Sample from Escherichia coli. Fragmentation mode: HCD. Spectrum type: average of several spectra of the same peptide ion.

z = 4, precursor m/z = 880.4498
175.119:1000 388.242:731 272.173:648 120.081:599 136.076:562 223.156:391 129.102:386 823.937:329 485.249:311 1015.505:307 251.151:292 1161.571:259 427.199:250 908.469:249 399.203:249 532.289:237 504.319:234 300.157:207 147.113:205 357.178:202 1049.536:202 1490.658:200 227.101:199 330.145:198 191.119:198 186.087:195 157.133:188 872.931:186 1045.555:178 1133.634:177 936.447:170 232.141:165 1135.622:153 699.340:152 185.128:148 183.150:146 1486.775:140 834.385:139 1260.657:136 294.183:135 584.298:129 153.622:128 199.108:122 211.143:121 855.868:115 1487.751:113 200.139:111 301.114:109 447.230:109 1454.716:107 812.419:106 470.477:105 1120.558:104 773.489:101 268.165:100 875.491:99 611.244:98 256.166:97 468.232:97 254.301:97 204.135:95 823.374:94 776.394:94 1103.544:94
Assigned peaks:
175.119,y1
136.076,immonium Y
823.937,b15-H2O^2+
908.469,y8
399.203,b4-NH3
1049.536,b10
1133.634,y10
936.447,b9
584.298,y5
447.230,y4
256.166,int LAA
776.394,b14^2+
Top hit: KTADGSYVNLYPELLAAHDAGQAPKPNIHGNTR, 90%
Mods: none
Elemental formula: C154H240N46O49
Calculated mass: 3517.7702 Da
Share of listed intensity explained: 25%
Cleavages seen: 8 of 32
Order not fixed by the main ion series: K1-N9, Y11-L14, L15-A23, P24-K25, P26-I28, G30-T32